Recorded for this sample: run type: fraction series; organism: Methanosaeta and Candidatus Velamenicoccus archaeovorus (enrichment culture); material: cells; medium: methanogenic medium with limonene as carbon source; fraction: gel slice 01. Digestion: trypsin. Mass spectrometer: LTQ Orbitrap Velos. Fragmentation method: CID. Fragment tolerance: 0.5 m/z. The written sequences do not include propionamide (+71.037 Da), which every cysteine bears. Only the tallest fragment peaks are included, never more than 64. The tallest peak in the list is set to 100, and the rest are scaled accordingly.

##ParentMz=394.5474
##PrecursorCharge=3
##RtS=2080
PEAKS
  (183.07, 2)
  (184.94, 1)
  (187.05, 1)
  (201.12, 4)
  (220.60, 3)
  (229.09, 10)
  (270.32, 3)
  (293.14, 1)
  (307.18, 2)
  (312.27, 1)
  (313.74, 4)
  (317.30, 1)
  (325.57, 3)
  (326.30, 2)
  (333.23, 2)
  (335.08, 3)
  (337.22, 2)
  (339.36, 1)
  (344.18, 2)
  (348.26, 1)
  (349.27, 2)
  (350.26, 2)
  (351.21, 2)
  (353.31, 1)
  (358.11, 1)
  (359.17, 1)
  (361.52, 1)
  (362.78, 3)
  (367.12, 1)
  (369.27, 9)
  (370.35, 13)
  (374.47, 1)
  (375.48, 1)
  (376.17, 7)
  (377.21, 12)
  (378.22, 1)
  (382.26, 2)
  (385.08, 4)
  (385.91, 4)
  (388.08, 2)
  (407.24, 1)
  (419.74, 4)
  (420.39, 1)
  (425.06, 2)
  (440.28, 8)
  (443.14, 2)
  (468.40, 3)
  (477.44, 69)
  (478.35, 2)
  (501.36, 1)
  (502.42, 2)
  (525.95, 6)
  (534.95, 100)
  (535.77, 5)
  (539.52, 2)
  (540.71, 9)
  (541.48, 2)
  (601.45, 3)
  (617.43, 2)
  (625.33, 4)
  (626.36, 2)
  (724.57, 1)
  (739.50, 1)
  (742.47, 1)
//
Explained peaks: 369.27 -> y3+, 440.28 -> y4+, 539.52 -> y5+, 370.35 -> y7++, 419.74 -> y8++, 477.44 -> y9++, 534.95 -> y10++, 229.09 -> b2+, 344.18 -> b3+, 625.33 -> b6-H2O+, 201.12 -> a2+
Top candidate: IDDVLSVAGHR (99%)
Formula: C50H84N16O17; Mass error: +0.3 ppm; Bonds covered: 7 of 10; Order not shown by the fragments: L5-S6, G9-R11